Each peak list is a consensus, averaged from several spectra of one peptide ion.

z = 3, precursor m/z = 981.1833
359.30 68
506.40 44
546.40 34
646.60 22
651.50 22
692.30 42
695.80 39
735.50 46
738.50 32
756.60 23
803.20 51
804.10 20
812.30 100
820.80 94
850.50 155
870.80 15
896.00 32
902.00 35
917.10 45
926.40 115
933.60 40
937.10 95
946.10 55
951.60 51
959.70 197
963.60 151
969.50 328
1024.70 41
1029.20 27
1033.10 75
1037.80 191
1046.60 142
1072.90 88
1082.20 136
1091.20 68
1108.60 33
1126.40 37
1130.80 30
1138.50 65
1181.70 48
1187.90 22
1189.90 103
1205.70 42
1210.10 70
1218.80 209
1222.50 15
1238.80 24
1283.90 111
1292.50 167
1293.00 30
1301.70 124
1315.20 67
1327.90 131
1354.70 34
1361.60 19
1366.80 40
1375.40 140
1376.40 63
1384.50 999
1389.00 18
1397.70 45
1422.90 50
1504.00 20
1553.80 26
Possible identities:
* QLAYQC(cam)LLHIAQNSPIQIASEGFAIR - 0.99
Mods: carbamidomethylation on C6
Molecular formula: C131H209N37O38S
Calculated mass: 2940.5280 Da
Explained intensity: 58%
Annotated peaks:
* 359.30 = y(3)
* 506.40 = y(4)
* 692.30 = y(6)
* 812.30 = b(14)-H2O(2+) or b(14)-NH3(2+)
* 820.80 = b(14)(2+)
* 850.50 = y(8)
* 917.10 = b(16)-H2O(2+)
* 926.40 = b(16)(2+)
* 963.60 = y(9)
* 1033.10 = y(19)(2+)
* 1037.80 = b(18)-H2O(2+)
* 1046.60 = b(18)(2+)
* 1082.20 = b(19)(2+)
* 1218.80 = b(22)(2+)
* 1292.50 = b(23)(2+)
* 1301.70 = y(12)
* 1315.20 = y(23)(2+)
* 1327.90 = b(24)(2+)
* 1375.40 = b(25)-H2O(2+)
* 1384.50 = b(25)(2+)
* 1553.80 = b(13)

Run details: The sample was sourced from Schizosaccharomyces pombe. Fragment ions were generated by CID. Fragment m/z values are accurate only to about 0.5.